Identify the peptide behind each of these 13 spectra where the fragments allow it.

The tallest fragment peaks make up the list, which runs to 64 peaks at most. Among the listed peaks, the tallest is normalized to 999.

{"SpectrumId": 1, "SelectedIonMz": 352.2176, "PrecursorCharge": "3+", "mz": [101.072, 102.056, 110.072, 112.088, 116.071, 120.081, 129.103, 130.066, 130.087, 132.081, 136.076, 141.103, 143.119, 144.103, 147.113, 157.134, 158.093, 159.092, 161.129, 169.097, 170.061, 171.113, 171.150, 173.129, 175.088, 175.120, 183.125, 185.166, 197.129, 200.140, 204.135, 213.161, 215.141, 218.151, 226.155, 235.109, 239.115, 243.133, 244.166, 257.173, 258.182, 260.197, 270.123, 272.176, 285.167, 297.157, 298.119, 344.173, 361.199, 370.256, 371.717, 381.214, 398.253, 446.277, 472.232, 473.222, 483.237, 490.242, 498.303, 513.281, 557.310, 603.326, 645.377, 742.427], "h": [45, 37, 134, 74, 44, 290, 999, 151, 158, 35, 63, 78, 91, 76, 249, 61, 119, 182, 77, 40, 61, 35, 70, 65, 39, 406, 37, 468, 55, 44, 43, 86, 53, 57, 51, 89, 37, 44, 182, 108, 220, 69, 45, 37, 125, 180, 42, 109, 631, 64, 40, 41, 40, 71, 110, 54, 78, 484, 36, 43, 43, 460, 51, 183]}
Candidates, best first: {"LAKPAQWLK": "good, 90%"}
Peak labels: 101.072 immonium Q; 129.103 y1-H2O; 130.087 y1-NH3; 147.113 y1; 157.134 a2; 159.092 immonium W; 197.129 b4-NH3(2+); 260.197 y2; 371.717 y6(2+); 446.277 y3; 557.310 y4-NH3; 645.377 y5; 742.427 y6

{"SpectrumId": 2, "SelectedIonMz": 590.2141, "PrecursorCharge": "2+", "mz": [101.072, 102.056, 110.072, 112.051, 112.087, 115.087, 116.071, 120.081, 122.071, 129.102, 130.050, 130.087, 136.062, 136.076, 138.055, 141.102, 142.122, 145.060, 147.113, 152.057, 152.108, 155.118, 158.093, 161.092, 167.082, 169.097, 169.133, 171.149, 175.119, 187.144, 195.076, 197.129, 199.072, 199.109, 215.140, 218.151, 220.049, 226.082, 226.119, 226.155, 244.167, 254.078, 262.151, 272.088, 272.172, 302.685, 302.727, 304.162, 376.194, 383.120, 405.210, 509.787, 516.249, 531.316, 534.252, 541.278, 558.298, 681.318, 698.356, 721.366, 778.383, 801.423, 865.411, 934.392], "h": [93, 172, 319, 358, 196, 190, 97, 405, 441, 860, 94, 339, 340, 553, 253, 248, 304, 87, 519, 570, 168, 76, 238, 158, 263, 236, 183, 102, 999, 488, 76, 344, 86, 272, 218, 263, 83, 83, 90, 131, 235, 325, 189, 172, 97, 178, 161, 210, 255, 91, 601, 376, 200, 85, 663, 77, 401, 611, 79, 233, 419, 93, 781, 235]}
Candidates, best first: {"[+42.0106]-SSS[+79.9663]DFETER": "tentative, 55%", "[+42.0106]-SS[+79.9663]SDFETER": "speculative, 35%", "[+42.0106]-S[+79.9663]SSDFETER": "speculative, 5%"}
Positional isomers that this scan does not fully resolve.
Peak labels under the best match: 102.056 a1; 112.087 immonium R-NH3; 120.081 immonium F; 130.050 b1; 158.093 y1-NH3; 175.119 y1; 199.072 b2-H2O; 304.162 y2; 405.210 y3; 534.252 y4; 681.318 y5

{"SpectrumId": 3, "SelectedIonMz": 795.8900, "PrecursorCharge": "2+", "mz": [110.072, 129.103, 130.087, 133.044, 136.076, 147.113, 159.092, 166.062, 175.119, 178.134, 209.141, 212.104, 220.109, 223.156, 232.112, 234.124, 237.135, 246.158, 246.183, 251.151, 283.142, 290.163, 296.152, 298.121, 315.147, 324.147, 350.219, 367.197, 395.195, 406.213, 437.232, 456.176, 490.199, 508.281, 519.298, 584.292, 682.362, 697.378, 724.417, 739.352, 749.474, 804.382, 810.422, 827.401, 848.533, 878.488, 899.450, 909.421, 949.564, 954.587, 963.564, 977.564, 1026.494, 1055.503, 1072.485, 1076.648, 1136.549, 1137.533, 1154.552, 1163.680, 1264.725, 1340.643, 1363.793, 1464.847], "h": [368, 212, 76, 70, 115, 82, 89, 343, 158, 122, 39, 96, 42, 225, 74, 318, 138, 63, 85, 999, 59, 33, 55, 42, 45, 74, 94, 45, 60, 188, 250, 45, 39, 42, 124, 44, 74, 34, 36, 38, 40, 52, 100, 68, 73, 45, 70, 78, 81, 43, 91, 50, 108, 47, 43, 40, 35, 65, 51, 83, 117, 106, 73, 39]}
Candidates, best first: {"LHWQSEGAYLC[+57.0215]VK": "firm, 99%"}
Peak labels: 110.072 immonium H; 129.103 y1-H2O; 130.087 y1-NH3; 133.044 immonium C(cam); 136.076 immonium Y; 147.113 y1; 159.092 immonium W; 223.156 a2; 246.183 y2; 251.151 b2; 296.152 int(HW-CO); 315.147 int(WQ); 324.147 int(HW); 406.213 y3; 437.232 b3; 519.298 y4; 584.292 b10-H2O(2+); 682.362 y5; 739.352 y12(2+); 810.422 y7; 909.421 b8; 1026.494 y9; 1072.485 b9; 1136.549 y10-H2O; 1137.533 y10-NH3; 1154.552 y10; 1340.643 y11

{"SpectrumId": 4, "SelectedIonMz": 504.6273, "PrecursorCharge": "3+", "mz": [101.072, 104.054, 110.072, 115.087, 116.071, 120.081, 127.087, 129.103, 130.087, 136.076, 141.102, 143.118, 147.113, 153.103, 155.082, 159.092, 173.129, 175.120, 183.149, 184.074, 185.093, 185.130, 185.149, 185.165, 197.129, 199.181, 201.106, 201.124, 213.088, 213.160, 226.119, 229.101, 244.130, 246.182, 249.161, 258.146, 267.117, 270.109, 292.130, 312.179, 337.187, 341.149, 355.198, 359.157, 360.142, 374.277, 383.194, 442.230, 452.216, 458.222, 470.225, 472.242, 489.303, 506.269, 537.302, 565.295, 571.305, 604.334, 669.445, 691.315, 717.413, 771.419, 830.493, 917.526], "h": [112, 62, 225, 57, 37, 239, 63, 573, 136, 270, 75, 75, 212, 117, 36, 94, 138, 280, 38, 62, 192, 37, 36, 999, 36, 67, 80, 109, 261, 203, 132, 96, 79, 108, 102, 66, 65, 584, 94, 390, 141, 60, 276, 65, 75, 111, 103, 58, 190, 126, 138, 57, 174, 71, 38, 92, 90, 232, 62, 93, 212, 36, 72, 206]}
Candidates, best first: {"LVPDGLSILDDKVK": "firm, 99%"}
Peak labels: 129.103 y1-H2O; 130.087 y1-NH3; 147.113 y1; 185.165 a2; 213.160 b2; 246.182 y2; 258.146 int(GLS); 270.109 int(PDG); 359.157 int(DDK); 374.277 y3; 383.194 int(PDGL); 458.222 int(DDKV); 470.225 int(PDGLS); 472.242 int(LDDK); 489.303 y4; 604.334 y5; 717.413 y6; 830.493 y7; 917.526 y8

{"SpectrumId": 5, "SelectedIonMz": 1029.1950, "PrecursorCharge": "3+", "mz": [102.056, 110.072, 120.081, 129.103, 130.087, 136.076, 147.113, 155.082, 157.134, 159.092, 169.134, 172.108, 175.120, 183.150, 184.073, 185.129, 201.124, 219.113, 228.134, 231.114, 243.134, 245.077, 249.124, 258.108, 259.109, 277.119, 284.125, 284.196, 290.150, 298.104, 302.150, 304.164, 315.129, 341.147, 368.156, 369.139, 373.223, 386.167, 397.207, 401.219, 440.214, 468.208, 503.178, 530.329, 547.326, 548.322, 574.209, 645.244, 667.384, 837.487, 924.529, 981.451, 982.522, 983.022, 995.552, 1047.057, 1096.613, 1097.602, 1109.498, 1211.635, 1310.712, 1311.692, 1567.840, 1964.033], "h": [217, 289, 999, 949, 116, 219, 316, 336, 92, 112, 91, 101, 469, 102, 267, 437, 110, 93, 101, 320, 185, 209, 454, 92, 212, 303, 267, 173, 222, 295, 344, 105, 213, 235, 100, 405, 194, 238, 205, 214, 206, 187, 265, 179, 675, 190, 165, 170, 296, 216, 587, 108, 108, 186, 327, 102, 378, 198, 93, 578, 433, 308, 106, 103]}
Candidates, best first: {"EFEDAAFALKPGEISGIVDTASGLHLIER": "good, 90%"}
Peak labels: 102.056 a1; 110.072 immonium H; 120.081 immonium F; 155.082 int(PG); 157.134 int(AL-CO); 175.120 y1; 185.129 int(AL); 201.124 int(IS); 219.113 int(AF); 243.134 int(EI); 245.077 int(ED); 249.124 a2; 258.108 int(DAA); 259.109 b2-H2O; 277.119 b2; 284.125 int(PGE); 290.150 int(AAF); 304.164 y2; 397.207 int(PGEI); 503.178 b4-H2O; 530.329 y4; 574.209 b5-H2O; 645.244 b6-H2O; 667.384 y5; 837.487 y7; 924.529 y8; 982.522 y19(2+); 983.022 y19(2+) iso1; 995.552 y9; 1096.613 y10; 1211.635 y11; 1310.712 y12; 1567.840 y15; 1964.033 y19

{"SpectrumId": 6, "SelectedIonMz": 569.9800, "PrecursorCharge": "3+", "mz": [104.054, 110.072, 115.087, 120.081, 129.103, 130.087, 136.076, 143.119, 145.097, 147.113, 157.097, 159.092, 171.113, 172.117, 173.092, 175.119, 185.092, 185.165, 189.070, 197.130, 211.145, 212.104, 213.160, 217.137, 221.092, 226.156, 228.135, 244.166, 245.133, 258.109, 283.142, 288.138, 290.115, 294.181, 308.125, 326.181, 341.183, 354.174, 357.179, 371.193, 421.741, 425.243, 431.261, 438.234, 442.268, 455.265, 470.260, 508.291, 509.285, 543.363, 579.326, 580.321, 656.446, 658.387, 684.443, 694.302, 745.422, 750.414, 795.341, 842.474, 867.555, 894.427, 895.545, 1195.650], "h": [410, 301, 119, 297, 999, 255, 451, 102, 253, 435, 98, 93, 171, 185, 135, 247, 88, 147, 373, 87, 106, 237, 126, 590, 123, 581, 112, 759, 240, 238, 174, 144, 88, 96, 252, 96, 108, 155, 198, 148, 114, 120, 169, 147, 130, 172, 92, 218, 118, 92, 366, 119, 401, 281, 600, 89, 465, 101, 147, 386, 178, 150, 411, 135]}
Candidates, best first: {"MGVPKPGGAAPSGGLGGGIK": "good, 90%"}
Peak labels: 104.054 immonium M; 129.103 y1-H2O; 130.087 y1-NH3; 147.113 y1; 189.070 b2; 212.104 int(PGG); 228.135 int(GGL); 283.142 int(PGGA); 288.138 b3; 421.741 y10(2+); 431.261 y5; 508.291 int(PKPGGA); 658.387 y8; 745.422 y9; 842.474 y10; 1195.650 y15

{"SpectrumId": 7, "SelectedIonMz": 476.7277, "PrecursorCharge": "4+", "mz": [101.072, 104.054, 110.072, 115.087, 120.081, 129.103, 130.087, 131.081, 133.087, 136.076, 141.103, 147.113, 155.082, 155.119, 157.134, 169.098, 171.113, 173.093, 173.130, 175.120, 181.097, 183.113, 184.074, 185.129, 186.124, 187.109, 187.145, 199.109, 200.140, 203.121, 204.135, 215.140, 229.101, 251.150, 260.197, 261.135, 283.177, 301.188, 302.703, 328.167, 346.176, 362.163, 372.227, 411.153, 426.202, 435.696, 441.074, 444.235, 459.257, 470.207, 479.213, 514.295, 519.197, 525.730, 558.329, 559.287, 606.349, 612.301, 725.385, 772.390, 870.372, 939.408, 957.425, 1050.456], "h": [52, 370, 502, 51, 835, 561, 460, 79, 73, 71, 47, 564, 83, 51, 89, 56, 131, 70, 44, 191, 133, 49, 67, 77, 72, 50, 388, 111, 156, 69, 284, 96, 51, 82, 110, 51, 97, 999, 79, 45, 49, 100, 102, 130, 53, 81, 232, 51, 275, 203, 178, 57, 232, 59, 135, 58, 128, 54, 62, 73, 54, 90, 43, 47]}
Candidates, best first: {"KKSS[+79.9663]PMMPTFMVSAPGK": "fair, 75%", "KKS[+79.9663]SPMMPTFMVSAPGK": "speculative, 20%"}
Positional isomers that this scan does not fully resolve.
Peak labels under the best match: 104.054 immonium M; 120.081 immonium F; 129.103 b2(2+); 130.087 y1-NH3; 141.103 int(AP-CO); 147.113 y1; 155.082 int(PG); 169.098 int(AP); 171.113 int(PT-CO); 181.097 int(PT-H2O); 186.124 y2-H2O; 187.109 y2-NH3; 199.109 int(PT); 204.135 y2; 229.101 int(PM); 283.177 y3-H2O; 301.188 y3; 328.167 int(PTF-H2O); 346.176 int(PTF); 372.227 y4; 459.257 y5; 525.730 b9-H2O(2+); 558.329 y6; 559.287 b10-H3PO4(2+); 772.390 b7-H3PO4; 870.372 b7; 1050.456 b9-H2O

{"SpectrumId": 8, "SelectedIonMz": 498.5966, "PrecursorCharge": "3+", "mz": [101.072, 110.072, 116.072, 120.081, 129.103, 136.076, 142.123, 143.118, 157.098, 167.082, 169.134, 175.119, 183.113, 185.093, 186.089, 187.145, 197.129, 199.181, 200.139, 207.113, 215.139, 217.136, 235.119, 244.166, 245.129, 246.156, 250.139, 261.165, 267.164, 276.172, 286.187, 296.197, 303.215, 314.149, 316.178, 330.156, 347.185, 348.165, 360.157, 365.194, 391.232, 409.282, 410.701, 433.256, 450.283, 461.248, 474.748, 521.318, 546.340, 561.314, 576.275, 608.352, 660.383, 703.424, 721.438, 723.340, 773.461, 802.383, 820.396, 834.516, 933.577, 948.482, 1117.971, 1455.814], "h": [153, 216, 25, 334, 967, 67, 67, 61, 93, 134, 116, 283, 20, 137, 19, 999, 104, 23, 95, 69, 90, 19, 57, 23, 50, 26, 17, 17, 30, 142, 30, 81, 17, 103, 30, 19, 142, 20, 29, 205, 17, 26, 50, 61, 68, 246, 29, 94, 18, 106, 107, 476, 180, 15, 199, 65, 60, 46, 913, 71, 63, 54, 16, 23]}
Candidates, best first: {"TLPSFKPFDTNAR": "firm, 99%"}
Peak labels: 120.081 immonium F; 157.098 int(PS-CO); 167.082 int(PS-H2O); 175.119 y1; 185.093 int(PS); 186.089 int(NA); 187.145 a2; 197.129 b2-H2O; 215.139 b2; 245.129 int(PF); 246.156 y2; 276.172 int(FK); 360.157 int(PFD); 410.701 y7(2+); 461.248 y4; 474.748 y8(2+); 576.275 y5; 723.340 y6; 802.383 y7-H2O; 820.396 y7; 948.482 y8

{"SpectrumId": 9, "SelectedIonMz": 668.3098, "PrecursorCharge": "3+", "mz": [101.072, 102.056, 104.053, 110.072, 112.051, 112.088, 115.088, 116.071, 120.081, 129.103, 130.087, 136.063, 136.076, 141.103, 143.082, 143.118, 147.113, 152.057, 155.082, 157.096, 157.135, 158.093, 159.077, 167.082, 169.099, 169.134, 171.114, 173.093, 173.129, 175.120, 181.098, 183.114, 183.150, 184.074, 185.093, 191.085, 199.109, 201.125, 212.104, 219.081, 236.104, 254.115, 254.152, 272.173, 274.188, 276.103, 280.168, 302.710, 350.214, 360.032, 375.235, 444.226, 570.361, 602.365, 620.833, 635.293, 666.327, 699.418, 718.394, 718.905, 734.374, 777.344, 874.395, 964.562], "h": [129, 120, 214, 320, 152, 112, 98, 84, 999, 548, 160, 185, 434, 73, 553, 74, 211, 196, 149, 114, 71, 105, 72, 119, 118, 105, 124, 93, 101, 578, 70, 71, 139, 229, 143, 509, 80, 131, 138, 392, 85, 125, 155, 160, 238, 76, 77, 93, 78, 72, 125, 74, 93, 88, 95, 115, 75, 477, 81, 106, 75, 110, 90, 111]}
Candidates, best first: {"SMLGMSMANTS[+79.9663]LPNISLR": "tentative, 45%", "SMLGMSMANT[+79.9663]SLPNISLR": "speculative, 25%", "SMLGMS[+79.9663]MANTSLPNISLR": "speculative, 15%"}
Positional isomers that this scan does not fully resolve.
Peak labels under the best match: 104.053 immonium M; 112.088 immonium R-NH3; 158.093 y1-NH3; 175.120 y1; 191.085 a2; 219.081 b2; 276.103 int(GMS); 350.214 y6(2+); 375.235 y3; 602.365 y5; 699.418 y6

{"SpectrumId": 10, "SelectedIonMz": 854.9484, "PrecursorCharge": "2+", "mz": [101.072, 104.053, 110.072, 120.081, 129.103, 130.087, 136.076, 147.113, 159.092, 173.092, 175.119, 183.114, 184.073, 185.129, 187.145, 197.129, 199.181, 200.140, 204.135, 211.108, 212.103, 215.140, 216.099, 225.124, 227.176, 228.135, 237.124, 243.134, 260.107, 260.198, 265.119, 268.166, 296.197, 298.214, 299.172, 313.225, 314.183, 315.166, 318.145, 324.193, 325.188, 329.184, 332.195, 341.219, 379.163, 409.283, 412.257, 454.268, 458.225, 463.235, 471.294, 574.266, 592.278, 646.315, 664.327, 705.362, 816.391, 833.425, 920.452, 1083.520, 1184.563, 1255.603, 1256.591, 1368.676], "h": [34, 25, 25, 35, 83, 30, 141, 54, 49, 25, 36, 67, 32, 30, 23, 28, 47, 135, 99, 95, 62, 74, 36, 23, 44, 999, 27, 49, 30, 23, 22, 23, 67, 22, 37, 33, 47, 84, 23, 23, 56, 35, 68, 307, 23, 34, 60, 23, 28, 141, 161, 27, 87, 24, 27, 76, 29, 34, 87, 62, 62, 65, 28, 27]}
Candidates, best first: {"INILATYSQLEMQGK": "firm, 99%"}
Peak labels: 101.072 immonium Q; 104.053 immonium M; 129.103 y1-H2O; 130.087 y1-NH3; 136.076 immonium Y; 147.113 y1; 173.092 int(AT); 185.129 int(LA); 199.181 int(IL-CO); 200.140 a2; 204.135 y2; 211.108 b2-NH3; 215.140 int(LE-CO); 216.099 int(SQ); 225.124 int(LE-H2O); 227.176 int(IL); 228.135 b2; 237.124 int(TY-CO); 243.134 int(LE); 260.107 int(MQ); 265.119 int(TY); 298.214 int(ILA); 313.225 a3; 314.183 y3-H2O; 315.166 y3-NH3; 324.193 b3-NH3; 329.184 int(SQL); 332.195 y3; 341.219 b3; 379.163 int(YSQ); 412.257 int(NILA); 458.225 int(SQLE); 463.235 y4; 574.266 y5-H2O; 592.278 y5; 705.362 y6; 816.391 y7-NH3; 833.425 y7; 920.452 y8; 1083.520 y9; 1184.563 y10; 1255.603 y11; 1368.676 y12

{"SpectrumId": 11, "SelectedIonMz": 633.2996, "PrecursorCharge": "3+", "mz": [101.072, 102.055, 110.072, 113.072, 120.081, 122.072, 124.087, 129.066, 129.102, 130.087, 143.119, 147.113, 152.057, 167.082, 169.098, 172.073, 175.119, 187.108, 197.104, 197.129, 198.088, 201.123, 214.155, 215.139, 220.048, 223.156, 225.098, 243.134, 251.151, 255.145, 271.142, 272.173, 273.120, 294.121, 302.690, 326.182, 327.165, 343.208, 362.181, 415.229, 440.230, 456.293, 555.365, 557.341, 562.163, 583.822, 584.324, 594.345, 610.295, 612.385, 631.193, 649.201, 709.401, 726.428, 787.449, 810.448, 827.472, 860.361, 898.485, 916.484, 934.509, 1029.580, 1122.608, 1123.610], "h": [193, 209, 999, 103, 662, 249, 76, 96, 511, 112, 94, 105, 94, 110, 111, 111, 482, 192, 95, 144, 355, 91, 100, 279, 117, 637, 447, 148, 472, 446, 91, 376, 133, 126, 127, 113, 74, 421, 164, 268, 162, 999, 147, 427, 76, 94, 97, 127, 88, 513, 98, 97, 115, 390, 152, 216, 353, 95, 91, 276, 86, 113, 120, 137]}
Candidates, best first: {"SHS[+79.9663]STSFSGLTNGVLAPR": "fair, 65%", "SHSS[+79.9663]TSFSGLTNGVLAPR": "speculative, 15%", "SHSSTS[+79.9663]FSGLTNGVLAPR": "speculative, 10%", "SHSST[+79.9663]SFSGLTNGVLAPR": "speculative, 5%"}
Positional isomers that this scan does not fully resolve.
Peak labels under the best match: 110.072 immonium H; 120.081 immonium F; 169.098 int(AP); 172.073 int(NG); 175.119 y1; 197.104 a2; 197.129 int(LT-H2O); 215.139 int(LT); 225.098 b2; 255.145 y2-NH3; 271.142 int(NGV); 272.173 y2; 273.120 int(TNG); 294.121 b3-H3PO4; 326.182 y3-NH3; 343.208 y3; 456.293 y4; 555.365 y5; 562.163 b5-H2O; 612.385 y6; 649.201 b6-H2O; 709.401 y7-NH3; 726.428 y7; 810.448 y8-NH3; 827.472 y8; 860.361 b9-H3PO4

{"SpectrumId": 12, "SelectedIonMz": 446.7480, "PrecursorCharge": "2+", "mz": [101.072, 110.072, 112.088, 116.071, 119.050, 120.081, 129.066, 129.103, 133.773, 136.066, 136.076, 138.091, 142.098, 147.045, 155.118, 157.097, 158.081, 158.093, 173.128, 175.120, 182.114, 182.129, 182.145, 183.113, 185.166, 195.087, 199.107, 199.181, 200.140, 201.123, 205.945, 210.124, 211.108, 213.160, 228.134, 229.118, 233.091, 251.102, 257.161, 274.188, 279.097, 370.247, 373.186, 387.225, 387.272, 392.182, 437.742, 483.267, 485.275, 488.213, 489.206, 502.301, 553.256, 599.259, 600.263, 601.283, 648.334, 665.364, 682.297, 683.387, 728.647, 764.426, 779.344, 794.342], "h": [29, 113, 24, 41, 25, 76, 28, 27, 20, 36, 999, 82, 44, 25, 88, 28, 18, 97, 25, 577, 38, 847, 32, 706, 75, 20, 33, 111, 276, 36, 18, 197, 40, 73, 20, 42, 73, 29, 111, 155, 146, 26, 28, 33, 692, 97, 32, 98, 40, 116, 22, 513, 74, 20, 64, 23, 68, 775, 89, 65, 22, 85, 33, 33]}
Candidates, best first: {"QVYDLVR": "firm, 99%"}
Peak labels: 101.072 a1; 112.088 immonium R-NH3; 136.076 immonium Y; 158.093 y1-NH3; 175.120 y1; 185.166 int(LV-CO); 200.140 a2; 201.123 int(DL-CO); 210.124 b2-H2O; 211.108 b2-NH3; 213.160 int(LV); 228.134 b2; 229.118 int(DL); 251.102 int(YD-CO); 257.161 y2-NH3; 274.188 y2; 279.097 int(YD); 370.247 y3-NH3; 373.186 b3-H2O; 387.272 y3; 392.182 int(YDL); 437.742 p-H2O(2+); 485.275 y4-NH3; 488.213 b4-H2O; 489.206 b4-NH3; 502.301 y4; 648.334 y5-NH3; 665.364 y5; 764.426 y6

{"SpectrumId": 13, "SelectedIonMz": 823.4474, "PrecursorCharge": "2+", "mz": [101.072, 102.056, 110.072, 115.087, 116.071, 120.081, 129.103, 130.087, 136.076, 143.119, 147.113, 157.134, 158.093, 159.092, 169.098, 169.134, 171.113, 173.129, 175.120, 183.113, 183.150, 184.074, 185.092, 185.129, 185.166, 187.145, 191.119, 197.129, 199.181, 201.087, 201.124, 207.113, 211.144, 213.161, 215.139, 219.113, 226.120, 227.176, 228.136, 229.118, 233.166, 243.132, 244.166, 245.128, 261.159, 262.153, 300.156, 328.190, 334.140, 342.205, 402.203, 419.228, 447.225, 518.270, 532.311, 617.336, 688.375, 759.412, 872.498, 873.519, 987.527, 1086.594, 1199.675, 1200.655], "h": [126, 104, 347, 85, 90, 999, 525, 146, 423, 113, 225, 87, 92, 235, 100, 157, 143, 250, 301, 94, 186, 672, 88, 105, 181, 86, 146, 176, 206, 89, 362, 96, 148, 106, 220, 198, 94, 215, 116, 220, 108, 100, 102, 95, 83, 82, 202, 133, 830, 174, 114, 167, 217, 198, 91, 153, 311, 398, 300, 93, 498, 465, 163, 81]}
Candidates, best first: {"FADLLVDLAAVANASR": "firm, 99%"}
Peak labels: 120.081 immonium F; 143.119 int(AV-CO); 157.134 int(LA-CO); 158.093 y1-NH3; 171.113 int(AV); 175.120 y1; 185.129 int(LA); 185.166 int(LV-CO); 191.119 a2; 199.181 int(LL-CO); 201.124 int(DL-CO); 213.161 int(LV); 219.113 b2; 227.176 int(LL); 229.118 int(DL); 245.128 y2-NH3; 262.153 y2; 300.156 int(ADL); 328.190 int(LVD); 334.140 b3; 342.205 int(DLL); 419.228 a4; 447.225 b4; 518.270 y5; 617.336 y6; 688.375 y7; 759.412 y8; 872.498 y9; 987.527 y10; 1086.594 y11; 1199.675 b12

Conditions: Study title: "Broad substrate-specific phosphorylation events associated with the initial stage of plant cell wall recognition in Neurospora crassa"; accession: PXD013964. Derived from Neurospora crassa. Protease used: trypsin. Recorded on Q Exactive.